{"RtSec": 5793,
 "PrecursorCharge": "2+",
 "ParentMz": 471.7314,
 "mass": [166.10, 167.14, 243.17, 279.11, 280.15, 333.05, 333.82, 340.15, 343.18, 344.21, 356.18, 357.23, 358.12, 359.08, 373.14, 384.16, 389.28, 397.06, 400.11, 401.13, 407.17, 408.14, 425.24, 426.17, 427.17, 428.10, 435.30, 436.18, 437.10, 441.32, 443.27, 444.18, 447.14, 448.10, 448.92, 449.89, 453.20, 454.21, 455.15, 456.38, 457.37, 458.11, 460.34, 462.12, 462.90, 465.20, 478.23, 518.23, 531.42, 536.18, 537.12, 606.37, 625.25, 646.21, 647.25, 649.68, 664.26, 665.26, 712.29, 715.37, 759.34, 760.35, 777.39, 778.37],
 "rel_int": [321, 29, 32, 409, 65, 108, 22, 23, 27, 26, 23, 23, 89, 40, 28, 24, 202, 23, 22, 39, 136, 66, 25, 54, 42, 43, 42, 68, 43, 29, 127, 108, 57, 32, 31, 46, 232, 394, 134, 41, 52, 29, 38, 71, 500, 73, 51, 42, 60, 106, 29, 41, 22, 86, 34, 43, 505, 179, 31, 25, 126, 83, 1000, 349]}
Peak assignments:
- y1 +F, 166.10
- y2 +L, 279.11
- y3 +Q, 407.17
- y4 +A, 478.23
- y5 +F, 625.25
- y6 +S, 712.29
- b4, 465.20
- b5 +A, 536.18
- b6 +Q, 664.26
- b7 +L, 777.39
- y3-H2O, 389.28
- b4-H2O, 447.14
- b5-H2O, 518.23
- b6-H2O, 646.21
- b7-H2O, 759.34
- precursor-H2O++, 462.90
- b5 M+1, 537.12
- b6 M+1, 665.26
- b7 M+1, 778.37
Top hit: TESFAQLF, 99%
Modified residues: none | Chemical formula: C44H63N9O14 | Theoretical neutral mass: 941.4494 Da | Error: -1.3 ppm | Matched intensity: 61% | Backbone bonds with an ion: 6 of 7 | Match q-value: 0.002 | Source protein: Small ribosomal subunit protein bS1 (rpsA, P0AG69) | Location: 2-9 | Peptide ends: one end was not made by the enzyme

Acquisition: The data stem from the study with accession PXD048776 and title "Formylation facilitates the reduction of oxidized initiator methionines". The sample is from Escherichia coli. The sample: method: C18 nanoLC, Orbitrap Fusion Lumos, positive mode, DDA CID. Protease for the digest: trypsin. The technique used to fragment the peptides was CID. Fragments were measured at unit resolution, so match them within 0.5 m/z.